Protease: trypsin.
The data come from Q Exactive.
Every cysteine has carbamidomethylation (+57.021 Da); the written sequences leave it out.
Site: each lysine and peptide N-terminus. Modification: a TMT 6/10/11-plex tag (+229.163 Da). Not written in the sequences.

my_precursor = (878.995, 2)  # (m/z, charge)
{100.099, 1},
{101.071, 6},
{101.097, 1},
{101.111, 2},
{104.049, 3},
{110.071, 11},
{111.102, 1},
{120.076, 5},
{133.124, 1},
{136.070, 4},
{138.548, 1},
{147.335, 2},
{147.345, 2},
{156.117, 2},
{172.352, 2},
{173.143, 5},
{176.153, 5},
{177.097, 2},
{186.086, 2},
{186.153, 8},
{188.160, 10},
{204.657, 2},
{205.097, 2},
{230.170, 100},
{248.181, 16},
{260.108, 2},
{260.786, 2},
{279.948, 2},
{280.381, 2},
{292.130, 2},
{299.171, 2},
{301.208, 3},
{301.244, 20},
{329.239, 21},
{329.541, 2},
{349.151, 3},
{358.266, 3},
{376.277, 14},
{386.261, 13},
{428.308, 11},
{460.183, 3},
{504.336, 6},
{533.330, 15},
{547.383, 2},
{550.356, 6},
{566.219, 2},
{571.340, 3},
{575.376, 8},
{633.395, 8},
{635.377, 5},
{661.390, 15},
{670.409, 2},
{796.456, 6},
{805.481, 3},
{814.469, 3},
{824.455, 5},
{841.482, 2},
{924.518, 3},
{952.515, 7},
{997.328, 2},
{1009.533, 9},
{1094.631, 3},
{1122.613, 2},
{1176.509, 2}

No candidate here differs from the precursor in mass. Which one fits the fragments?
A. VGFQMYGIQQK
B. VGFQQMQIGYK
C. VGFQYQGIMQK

VGFQYQGIMQK, choice C. Matching b and y ions: 6 for A, 5 for B and 12 for C.

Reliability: 99%
Identified fragments:
376.277 → y1
504.336 → y2
635.377 → y3
805.481 → y5
329.239 → b1
386.261 → b2
533.330 → b3
661.390 → b4
824.455 → b5
952.515 → b6
1009.533 → b7
1122.613 → b8
301.244 → a1
358.266 → a2
633.395 → a4
796.456 → a5
924.518 → a6
299.171 → int(QGI)
349.151 → int(YQG)
101.071 → Q immonium
230.170 → intact tag